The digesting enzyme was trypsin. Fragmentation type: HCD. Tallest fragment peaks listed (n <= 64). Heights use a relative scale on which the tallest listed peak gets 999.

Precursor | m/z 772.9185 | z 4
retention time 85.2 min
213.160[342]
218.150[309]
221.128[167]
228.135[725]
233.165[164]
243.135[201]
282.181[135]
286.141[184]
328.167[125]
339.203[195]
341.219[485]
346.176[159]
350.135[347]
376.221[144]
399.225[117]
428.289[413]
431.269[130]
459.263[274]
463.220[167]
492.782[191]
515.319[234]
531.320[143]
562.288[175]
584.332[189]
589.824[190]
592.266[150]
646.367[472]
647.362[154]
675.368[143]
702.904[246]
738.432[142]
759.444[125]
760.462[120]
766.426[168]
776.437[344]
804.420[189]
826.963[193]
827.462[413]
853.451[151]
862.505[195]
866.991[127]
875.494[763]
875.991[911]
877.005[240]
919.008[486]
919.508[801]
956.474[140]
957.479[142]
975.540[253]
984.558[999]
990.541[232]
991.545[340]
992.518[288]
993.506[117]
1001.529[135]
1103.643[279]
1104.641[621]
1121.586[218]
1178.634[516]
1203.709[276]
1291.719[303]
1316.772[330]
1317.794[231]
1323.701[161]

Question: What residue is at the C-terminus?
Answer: Lysine, symbol K.

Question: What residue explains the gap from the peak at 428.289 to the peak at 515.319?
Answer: Spacing 87.030 -> serine (S), residue mass 87.032.

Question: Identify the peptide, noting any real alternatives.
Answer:
  LVGEYLESTFISPTFLIGHPQIMSPLAK [99%]

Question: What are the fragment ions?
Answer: 218.150 [y2], 428.289 [y4], 515.319 [y5], 646.367 [y6], 759.444 [y7], 984.558 [y9], 492.782 [y9++], 1178.634 [y11], 589.824 [y11++], 1291.719 [y12], 702.904 [y13++], 776.437 [y14++], 826.963 [y15++], 875.494 [y16++], 919.008 [y17++], 975.540 [y18++], 992.518 [y27+++], 213.160 [b2], 399.225 [b4], 562.288 [b5], 675.368 [b6], 804.420 [b7], 243.135 [int(LE)], 282.181 [int(PLA)], 286.141 [int(VGE)], 328.167 [int(PTF-H2O)], 339.203 [int(PQI)], 346.176 [int(PTF)], 350.135 [int(GEY)], 431.269 [int(FLIG)], 459.263 [int(PTFL)], 463.220 [int(GEYL)], 875.991 [y16++ 13C], 919.508 [y17++ 13C]
Probable co-eluting peptide: VQLVIETTLAVAGTK/2 at m/z 771.96, with 228.135 [b2], 341.219 [b3], 376.221 [y4], 760.462 [y8], 990.541 [y10]